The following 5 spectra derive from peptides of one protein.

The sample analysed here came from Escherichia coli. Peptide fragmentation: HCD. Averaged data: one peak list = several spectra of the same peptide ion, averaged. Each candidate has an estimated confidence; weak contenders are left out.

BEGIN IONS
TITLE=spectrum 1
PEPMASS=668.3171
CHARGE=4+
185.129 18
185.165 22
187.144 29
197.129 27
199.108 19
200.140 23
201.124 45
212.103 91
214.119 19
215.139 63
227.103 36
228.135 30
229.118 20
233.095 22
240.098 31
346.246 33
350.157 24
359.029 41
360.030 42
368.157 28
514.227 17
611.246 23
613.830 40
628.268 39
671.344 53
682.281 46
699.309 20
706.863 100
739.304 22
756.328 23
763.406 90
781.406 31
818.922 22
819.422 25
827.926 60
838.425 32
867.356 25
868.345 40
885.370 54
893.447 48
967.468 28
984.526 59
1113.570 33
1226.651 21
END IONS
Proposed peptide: QQQENAGEMELADLEGFYRDAKK, confident
Assignments: y3 at 346.25 | y8 at 984.53 | y9 at 1113.57 | y10 at 1226.65 | y10++ at 613.83 | y11++ at 671.34 | y12++ at 706.86 | y13++ at 763.41 | y14++ at 827.93 | y15++ at 893.45 | b4 at 514.23 | b5 at 628.27 | b6 at 699.31 | b7 at 756.33 | b8 at 885.37 | y14-H2O++ at 818.92 | b2-NH3 at 240.10 | b3-NH3 at 368.16 | b5-NH3 at 611.25 | b6-NH3 at 682.28 | b7-NH3 at 739.30 | b8-H2O at 867.36 | b8-NH3 at 868.35 | int LA at 185.13 | int AK at 200.14 | int DL-CO at 201.12 | int DL at 229.12 | y14-H2O++ 13C at 819.42

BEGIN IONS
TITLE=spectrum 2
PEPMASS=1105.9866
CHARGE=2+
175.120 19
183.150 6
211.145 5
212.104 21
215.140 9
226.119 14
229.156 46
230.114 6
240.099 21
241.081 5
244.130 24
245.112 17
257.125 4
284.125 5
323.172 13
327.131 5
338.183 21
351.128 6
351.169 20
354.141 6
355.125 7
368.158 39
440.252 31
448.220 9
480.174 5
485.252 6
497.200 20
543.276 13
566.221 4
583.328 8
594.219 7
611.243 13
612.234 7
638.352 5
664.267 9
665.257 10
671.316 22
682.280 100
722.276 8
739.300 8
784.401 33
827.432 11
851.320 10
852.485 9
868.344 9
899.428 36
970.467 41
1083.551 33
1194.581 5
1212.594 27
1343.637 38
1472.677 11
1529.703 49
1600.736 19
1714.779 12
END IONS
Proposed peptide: Q[-17.0265]QQENAGEMELADLEGFYR, confident
Assignments: y1 at 175.12 | y2 at 338.18 | y3 at 485.25 | y5 at 671.32 | y6 at 784.40 | y7 at 899.43 | y8 at 970.47 | y9 at 1083.55 | y10 at 1212.59 | y11 at 1343.64 | y12 at 1472.68 | y13 at 1529.70 | y14 at 1600.74 | y15 at 1714.78 | b2 at 240.10 | b3 at 368.16 | b4 at 497.20 | b5 at 611.24 | b6 at 682.28 | b7 at 739.30 | b8 at 868.34 | y10-H2O at 1194.58 | b3-NH3 at 351.13 | b4-NH3 at 480.17 | b5-NH3 at 594.22 | b6-H2O at 664.27 | b6-NH3 at 665.26 | b7-NH3 at 722.28 | b8-NH3 at 851.32 | a2 at 212.10 | int QQ at 257.13

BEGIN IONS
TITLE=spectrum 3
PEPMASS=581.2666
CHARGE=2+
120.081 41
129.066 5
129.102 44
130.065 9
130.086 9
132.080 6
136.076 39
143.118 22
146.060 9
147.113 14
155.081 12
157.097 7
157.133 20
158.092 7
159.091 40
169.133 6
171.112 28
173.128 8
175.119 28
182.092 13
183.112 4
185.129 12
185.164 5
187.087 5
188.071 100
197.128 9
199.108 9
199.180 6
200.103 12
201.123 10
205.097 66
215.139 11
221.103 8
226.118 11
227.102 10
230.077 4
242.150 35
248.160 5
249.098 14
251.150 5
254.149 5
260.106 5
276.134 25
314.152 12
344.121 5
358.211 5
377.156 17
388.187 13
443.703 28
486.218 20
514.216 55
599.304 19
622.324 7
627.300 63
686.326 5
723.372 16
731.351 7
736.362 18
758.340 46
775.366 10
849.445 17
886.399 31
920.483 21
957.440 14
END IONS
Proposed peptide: Q[-17.0265]HQHLMQAW, confident
Assignments: y1 at 205.10 | y2 at 276.13 | b2 at 249.10 | b3 at 377.16 | b4 at 514.22 | b5 at 627.30 | b5++ at 314.15 | b6 at 758.34 | b7 at 886.40 | b7++ at 443.70 | b8 at 957.44 | y1-H2O at 187.09 | a2 at 221.10 | a4 at 486.22 | a5 at 599.30 | immonium W at 159.09

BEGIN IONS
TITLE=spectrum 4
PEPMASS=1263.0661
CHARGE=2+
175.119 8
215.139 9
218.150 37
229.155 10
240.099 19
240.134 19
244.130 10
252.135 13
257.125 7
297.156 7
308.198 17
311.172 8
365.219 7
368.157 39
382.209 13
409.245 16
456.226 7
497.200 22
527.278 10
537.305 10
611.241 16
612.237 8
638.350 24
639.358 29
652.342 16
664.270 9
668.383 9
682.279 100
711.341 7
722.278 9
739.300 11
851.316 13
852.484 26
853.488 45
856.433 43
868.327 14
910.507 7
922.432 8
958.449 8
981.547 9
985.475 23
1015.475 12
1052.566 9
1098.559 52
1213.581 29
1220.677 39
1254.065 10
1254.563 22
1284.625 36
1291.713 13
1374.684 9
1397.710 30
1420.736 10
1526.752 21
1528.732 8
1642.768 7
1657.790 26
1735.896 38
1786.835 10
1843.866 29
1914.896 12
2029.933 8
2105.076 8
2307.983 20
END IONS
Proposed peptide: Q[-17.0265]QQENAGEMELADLEGFYRDAK, confident
Assignments: y2 at 218.15 | y5 at 652.34 | y7 at 856.43 | y8 at 985.48 | y9 at 1098.56 | y10 at 1213.58 | y11 at 1284.63 | y12 at 1397.71 | y13 at 1526.75 | y14 at 1657.79 | y15 at 1786.84 | y16 at 1843.87 | y16++ at 922.43 | y17 at 1914.90 | b2 at 240.10 | b3 at 368.16 | b4 at 497.20 | b5 at 611.24 | b6 at 682.28 | b7 at 739.30 | b20 at 2307.98 | b6-H2O at 664.27 | b7-NH3 at 722.28 | b8-NH3 at 851.32 | p-H2O++ at 1254.07 | p-NH3++ at 1254.56 | int QQ at 257.13 | b5 13C at 612.24

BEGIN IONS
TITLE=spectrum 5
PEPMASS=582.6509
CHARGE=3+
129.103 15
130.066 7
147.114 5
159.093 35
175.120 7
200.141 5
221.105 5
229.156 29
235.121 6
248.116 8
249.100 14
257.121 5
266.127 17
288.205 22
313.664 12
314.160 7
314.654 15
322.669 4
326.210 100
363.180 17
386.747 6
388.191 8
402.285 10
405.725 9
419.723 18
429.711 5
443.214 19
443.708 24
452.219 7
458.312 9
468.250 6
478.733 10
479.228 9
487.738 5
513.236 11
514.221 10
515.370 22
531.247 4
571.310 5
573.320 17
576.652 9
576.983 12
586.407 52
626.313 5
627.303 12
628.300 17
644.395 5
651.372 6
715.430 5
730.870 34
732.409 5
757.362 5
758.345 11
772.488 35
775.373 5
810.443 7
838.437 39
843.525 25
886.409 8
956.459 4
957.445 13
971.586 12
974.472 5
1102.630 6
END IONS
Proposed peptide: QHQHLMQAWAIVRK, confident
Assignments: y1 at 147.11 | y3 at 402.29 | y4 at 515.37 | y5 at 586.41 | y6 at 772.49 | y6++ at 386.75 | y7 at 843.53 | y8 at 971.59 | y9 at 1102.63 | b2 at 266.13 | b4 at 531.25 | b5++ at 322.67 | b6 at 775.37 | b6++ at 388.19 | b7++ at 452.22 | b8 at 974.47 | b8++ at 487.74 | y1-H2O at 129.10 | y12-NH3++ at 732.41 | b2-H2O at 248.12 | b2-NH3 at 249.10 | b4-H2O at 513.24 | b4-NH3 at 514.22 | b4-H2O++ at 257.12 | b5-NH3 at 627.30 | b5-H2O++ at 313.66 | b6-H2O at 757.36 | b6-NH3 at 758.35 | b7-NH3 at 886.41 | b7-H2O++ at 443.21 | b7-NH3++ at 443.71 | b8-H2O at 956.46 | b8-NH3 at 957.45 | b8-H2O++ at 478.73 | b8-NH3++ at 479.23 | p-H2O+++ at 576.65 | p-NH3+++ at 576.98 | immonium W at 159.09 | b5-H2O++ 13C at 314.16

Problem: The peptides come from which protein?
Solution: Arginine--tRNA ligase (argS, P11875).

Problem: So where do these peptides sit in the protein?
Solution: QQQENAGEMELADLEGFYR (176-194), QQQENAGEMELADLEGFYRDAK (176-197), QQQENAGEMELADLEGFYRDAKK (176-198), QHQHLMQAW (341-349), QHQHLMQAWAIVRK (341-354).

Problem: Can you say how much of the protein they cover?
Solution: Of 577 residues, they cover 37 (6%).